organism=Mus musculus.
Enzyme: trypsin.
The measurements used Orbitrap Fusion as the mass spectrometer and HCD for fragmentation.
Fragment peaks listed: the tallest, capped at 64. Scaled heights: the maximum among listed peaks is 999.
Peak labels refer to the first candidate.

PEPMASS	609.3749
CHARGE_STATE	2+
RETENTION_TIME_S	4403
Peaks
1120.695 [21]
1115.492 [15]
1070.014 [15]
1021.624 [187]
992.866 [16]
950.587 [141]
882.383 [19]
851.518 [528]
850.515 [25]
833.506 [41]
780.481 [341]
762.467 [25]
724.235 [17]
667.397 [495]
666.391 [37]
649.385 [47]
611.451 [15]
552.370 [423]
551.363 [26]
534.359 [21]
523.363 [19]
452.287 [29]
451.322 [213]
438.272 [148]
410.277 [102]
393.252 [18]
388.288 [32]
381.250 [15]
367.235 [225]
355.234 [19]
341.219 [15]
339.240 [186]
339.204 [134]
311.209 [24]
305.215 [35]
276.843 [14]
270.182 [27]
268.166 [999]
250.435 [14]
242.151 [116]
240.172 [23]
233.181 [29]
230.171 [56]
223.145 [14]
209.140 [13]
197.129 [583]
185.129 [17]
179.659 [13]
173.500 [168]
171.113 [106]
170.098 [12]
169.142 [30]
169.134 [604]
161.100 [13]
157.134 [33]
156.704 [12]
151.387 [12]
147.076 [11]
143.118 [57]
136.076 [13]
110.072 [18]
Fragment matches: 268.166 is b3, 667.397 is y3, 552.370 is y2, 780.481 is y4, 451.322 is y1, 438.272 is b5, 950.587 is y6, 171.113 is int(LG), 410.277 is a5, 143.118 is int(LG-CO), 649.385 is y3-H2O, 666.391 is b7, 305.215 is intact tag, 762.467 is y4-H2O, 240.172 is a3, 534.359 is y2-H2O, 381.250 is b4
Proposed peptide: GPLLGIDTK(+304.21)
Estimated confidence: low, 50%
Not ruled out: GPLLGITDK(+304.21) (very low, 25%); another sequence or form (very low, 25%)